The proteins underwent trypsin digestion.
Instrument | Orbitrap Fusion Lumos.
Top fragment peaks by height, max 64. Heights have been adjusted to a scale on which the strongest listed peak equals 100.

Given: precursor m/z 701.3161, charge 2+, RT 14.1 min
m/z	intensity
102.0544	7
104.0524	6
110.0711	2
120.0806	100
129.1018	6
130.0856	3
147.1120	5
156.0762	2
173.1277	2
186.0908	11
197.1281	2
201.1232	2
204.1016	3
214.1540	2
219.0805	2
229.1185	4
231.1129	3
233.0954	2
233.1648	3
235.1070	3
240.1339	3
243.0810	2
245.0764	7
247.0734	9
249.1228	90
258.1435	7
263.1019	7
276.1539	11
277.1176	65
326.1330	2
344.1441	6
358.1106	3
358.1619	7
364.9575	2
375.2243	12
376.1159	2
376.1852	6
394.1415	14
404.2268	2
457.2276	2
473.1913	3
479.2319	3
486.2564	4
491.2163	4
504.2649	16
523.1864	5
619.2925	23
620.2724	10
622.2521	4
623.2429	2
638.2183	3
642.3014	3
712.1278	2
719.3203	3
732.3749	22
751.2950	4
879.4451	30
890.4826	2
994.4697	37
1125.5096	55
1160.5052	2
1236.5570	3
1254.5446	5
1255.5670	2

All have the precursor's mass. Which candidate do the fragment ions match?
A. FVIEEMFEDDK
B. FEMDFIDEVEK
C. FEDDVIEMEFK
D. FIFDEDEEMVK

The answer is B. In terms of matched b and y ions, the counts are 2 for A, 12 for B, 5 for C and 2 for D.

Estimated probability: 0.99
Fragment assignments:
120.0806	immonium F
249.1228	a(2)
277.1176	b(2)
1125.5096	y(9)
994.4697	y(8)
879.4451	y(7)
619.2925	y(5)
732.3749	y(6)
504.2649	y(4)
394.1415	int(MDF)
375.2243	y(3)
276.1539	y(2)
247.0734	int(MD)
358.1619	int(IDE)
258.1435	y(2)-18
245.0764	int(DE)
102.0544	immonium E
263.1019	int(DF)
376.1852	int(DFI)
344.1441	int(DEV)
104.0524	immonium M
129.1018	y(1)-18
147.1120	y(1)
523.1864	b(4)
1254.5446	y(10)
486.2564	y(4)-18
229.1185	int(ID)
235.1070	int(DF-28)
130.0856	y(1)-17
1236.5570	y(10)-18
219.0805	int(MD-28)
457.2276	int(IDEV)
201.1232	int(ID-28)
326.1330	int(DEV-18)
376.1159	int(EMD)